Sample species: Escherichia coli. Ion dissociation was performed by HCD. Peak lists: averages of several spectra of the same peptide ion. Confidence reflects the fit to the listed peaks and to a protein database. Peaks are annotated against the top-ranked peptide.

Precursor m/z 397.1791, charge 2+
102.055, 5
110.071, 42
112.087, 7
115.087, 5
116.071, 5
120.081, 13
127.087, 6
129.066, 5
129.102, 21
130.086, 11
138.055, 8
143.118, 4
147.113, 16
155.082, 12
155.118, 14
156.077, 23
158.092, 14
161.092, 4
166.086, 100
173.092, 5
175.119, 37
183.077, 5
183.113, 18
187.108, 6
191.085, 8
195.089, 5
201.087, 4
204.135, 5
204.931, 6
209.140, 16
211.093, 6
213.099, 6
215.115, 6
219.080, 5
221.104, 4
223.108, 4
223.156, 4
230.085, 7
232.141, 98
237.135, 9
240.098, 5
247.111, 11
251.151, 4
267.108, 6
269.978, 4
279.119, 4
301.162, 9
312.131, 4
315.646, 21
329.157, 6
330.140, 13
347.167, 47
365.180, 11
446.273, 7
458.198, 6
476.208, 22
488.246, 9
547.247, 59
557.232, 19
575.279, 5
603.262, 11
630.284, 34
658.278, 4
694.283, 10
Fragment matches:
- y(2), 232.141
- y(5), 547.247
- y(3), 347.167
- y(1), 175.119
- y(6)-CH4SO, 630.284
- y(4), 476.208
- b(2)-CH4SO, 183.113
- y(1)-NH3, 158.092
- y(3)-NH3, 330.140
- b(2), 247.111
- parent-CH4SO^2+, 365.180
- y(6), 694.283
- Imm-R-NH3, 112.087
- y(3)-H2O, 329.157
- y(2)-NH3, 215.115
- y(4)-H2O, 458.198
- Imm-E, 102.055
Candidates, best first:
- VM[+15.9949]AEN[+0.9840]GR: 99%
Mods: oxidation on M2 and deamidation on N5
Source protein: ATP synthase subunit delta (atpH, P0ABA4)
Location: 79-85
Protein's organism: Escherichia coli
Order not fixed by the main ion series: none